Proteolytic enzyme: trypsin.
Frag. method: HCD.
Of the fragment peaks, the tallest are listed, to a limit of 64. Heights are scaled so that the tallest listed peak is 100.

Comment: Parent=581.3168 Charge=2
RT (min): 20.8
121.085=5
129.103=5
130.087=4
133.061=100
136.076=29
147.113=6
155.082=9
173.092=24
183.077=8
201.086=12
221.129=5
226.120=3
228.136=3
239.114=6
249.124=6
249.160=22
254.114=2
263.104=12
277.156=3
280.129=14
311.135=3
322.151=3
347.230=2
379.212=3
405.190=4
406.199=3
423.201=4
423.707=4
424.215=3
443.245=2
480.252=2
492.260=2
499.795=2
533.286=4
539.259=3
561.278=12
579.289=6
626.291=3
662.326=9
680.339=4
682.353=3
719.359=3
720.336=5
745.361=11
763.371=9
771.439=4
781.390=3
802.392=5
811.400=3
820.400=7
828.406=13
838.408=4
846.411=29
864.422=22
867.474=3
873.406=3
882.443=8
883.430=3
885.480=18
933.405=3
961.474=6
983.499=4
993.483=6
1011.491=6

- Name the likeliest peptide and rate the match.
    YINSSHLSLK	very strong

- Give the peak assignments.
  147.113: y1
347.230: y3
771.439: y7
885.480: y8
443.245: y8²⁺
277.156: b2
129.103: y1-H2O
130.087: y1-NH3
867.474: y8-H2O
249.160: a2
136.076: imm(Y)